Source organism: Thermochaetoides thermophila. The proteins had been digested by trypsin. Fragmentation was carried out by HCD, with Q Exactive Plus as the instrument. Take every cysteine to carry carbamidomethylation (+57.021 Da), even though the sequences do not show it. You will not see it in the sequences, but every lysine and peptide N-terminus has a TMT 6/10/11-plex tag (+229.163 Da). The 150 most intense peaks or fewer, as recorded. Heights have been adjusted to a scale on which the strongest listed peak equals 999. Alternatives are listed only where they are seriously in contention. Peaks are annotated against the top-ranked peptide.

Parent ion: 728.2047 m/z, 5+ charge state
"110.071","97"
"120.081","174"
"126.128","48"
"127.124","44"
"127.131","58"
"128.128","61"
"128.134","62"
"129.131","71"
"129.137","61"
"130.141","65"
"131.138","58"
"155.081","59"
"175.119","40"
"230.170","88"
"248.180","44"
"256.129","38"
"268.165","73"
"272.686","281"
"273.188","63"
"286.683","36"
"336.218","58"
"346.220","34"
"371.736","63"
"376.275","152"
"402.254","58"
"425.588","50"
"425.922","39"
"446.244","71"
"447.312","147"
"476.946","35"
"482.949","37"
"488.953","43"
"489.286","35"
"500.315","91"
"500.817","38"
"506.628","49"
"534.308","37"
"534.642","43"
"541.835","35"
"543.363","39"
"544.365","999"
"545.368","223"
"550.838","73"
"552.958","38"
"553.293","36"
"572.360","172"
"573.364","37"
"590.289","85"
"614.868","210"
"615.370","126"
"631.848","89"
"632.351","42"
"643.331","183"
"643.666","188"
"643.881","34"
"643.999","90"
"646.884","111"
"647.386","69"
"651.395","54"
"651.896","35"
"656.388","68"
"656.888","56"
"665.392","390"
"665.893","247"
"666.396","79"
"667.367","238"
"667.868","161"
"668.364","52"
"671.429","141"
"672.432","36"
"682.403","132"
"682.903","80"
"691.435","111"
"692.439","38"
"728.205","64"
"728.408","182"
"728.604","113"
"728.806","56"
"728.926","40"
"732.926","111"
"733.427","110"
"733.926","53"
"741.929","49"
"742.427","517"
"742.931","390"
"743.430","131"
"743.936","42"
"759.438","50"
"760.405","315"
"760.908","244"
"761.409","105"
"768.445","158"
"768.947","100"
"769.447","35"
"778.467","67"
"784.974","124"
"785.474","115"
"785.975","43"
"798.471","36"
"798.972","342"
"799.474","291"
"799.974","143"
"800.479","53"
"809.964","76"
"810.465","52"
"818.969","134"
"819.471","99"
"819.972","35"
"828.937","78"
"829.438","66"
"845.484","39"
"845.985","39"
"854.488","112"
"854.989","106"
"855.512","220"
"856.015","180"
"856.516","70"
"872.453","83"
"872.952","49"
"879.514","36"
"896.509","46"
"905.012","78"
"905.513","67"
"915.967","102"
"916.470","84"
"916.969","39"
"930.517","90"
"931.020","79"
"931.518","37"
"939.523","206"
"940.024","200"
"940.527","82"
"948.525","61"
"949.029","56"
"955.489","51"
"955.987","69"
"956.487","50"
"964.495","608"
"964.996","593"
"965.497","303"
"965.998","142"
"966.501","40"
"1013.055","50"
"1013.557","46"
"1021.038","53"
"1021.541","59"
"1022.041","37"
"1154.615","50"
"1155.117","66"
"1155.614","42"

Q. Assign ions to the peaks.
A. 175.119 is y(1)+ +R | 590.289 is y(5)+ | 631.848 is y(9)++ | 667.367 is y(10)++ +A | 760.405 is y(11)++ +W | 828.937 is y(12)++ +H | 552.958 is y(12)+++ | 872.453 is y(13)++ +S | 915.967 is y(14)++ +S | 964.495 is y(15)++ +P | 643.331 is y(15)+++ | 1021.038 is y(16)++ +L | 1154.615 is y(19)++ +PGL | 446.244 is b(2)+ +TD | 402.254 is b(3)++ +K | 500.315 is b(5)++ +PV | 550.838 is b(6)++ +T | 614.868 is b(7)++ +Q | 665.392 is b(8)++ +T | 742.427 is b(10)++ +PG | 798.972 is b(11)++ +L | 855.512 is b(12)++ +L | 955.489 is y(15)-H2O++ | 955.987 is y(15)-NH3++ | 541.835 is b(6)-H2O++ | 656.388 is b(8)-H2O++ | 728.205 is p^5 | 155.081 is int PG | 256.129 is int TPG | 268.165 is int PGL | 110.071 is immonium H | 230.170 is whole tag | 126.128 is tag reporter | 127.124 is tag reporter | 127.131 is tag reporter | 128.128 is tag reporter | 128.134 is tag reporter | 129.131 is tag reporter | 129.137 is tag reporter | 130.141 is tag reporter | 131.138 is tag reporter | 500.817 is b(5)++ isotope | 553.293 is y(12)+++ isotope | 615.370 is b(7)++ isotope | 632.351 is y(9)++ isotope | 643.666 is y(15)+++ isotope | 643.999 is y(15)+++ 2nd isotope | 656.888 is b(8)-H2O++ isotope | 665.893 is b(8)++ isotope | 666.396 is b(8)++ 2nd isotope | 667.868 is y(10)++ isotope | 668.364 is y(10)++ 2nd isotope | 728.408 is p^5 isotope | 728.604 is p^5 2nd isotope | 728.806 is p^5 3rd isotope | 742.931 is b(10)++ isotope | 743.430 is b(10)++ 2nd isotope | 743.936 is b(10)++ 3rd isotope | 760.908 is y(11)++ isotope | 761.409 is y(11)++ 2nd isotope | 799.474 is b(11)++ isotope | 799.974 is b(11)++ 2nd isotope | 800.479 is b(11)++ 3rd isotope | 829.438 is y(12)++ isotope | 856.015 is b(12)++ isotope | 856.516 is b(12)++ 2nd isotope | 872.952 is y(13)++ isotope | 916.470 is y(14)++ isotope | 916.969 is y(14)++ 2nd isotope | 956.487 is y(15)-NH3++ isotope | 964.996 is y(15)++ isotope | 965.497 is y(15)++ 2nd isotope | 965.998 is y(15)++ 3rd isotope | 1021.541 is y(16)++ isotope | 1022.041 is y(16)++ 2nd isotope | 1155.117 is y(19)++ isotope | 1155.614 is y(19)++ 2nd isotope

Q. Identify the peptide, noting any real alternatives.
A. {"TDKPVTQTPGLLPSSHWASLKDETANR": "99%"}

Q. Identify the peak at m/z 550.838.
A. What appears at m/z 550.838 is b(6)++, namely the first 6 residues (TDKPVT), charge 2+.

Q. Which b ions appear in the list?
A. b2, b3, b5, b6, b7, b8, b10, b11 and b12.

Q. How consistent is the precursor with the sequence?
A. From the calculated m/z, 728.2049, an error of -0.2 ppm follows.